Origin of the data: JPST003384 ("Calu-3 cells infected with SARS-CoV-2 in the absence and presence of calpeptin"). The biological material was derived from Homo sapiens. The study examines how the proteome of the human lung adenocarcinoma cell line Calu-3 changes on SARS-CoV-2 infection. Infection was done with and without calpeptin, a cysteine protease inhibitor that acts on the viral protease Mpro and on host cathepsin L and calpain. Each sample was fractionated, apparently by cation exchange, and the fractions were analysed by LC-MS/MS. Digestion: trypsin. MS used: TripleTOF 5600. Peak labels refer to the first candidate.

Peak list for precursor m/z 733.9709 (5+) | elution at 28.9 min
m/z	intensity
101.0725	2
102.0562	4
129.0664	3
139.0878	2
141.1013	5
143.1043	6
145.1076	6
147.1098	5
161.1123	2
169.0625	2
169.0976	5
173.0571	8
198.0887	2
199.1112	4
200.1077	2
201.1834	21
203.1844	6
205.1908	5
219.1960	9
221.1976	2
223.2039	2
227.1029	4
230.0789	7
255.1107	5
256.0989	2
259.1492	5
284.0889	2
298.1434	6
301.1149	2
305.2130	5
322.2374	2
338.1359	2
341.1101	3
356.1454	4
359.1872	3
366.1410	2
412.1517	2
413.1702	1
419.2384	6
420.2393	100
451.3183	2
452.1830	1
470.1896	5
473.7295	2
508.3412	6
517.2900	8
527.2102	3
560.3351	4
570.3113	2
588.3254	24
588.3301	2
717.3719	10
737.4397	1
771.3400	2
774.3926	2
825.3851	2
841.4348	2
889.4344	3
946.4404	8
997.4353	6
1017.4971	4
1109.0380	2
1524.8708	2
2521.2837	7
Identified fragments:
mz,ion
102.0562,E immonium
129.0664,int(GA)
141.1013,int(PA-28)
169.0976,int(PA)
173.0571,int(GD)
227.1029,int(PE)
230.0789,int(GDG)
301.1149,int(GDGA)
305.2130,whole tag
338.1359,int(PEE-18)
356.1454,int(PEE)
420.2393,b1
451.3183,y1
470.1896,int(PAEGD)
508.3412,y2
517.2900,b2
527.2102,int(PAEGDG)
560.3351,a3
570.3113,b3-18
588.3301,b3
717.3719,b4
737.4397,y4
774.3926,b5
889.4344,b6
946.4404,b7
1017.4971,b8
1524.8708,y8
2521.2837,y17
Best hit: (+304.21)-DPAEGDGAQPEETPRDGDK(+304.21)PEETQGK(+304.21)
Estimated confidence: near certain, 99%
Precursor mass error: -1.1 ppm; Share of listed intensity explained: 58%; Protein: Neutral alpha-glucosidase AB (GANAB, Q14697); Residues: 192-217; Organism: Homo sapiens; Neutral mass: 3664.818 Da; Residues the ladder does not order: P10-D18, K19-E22, T23-Q24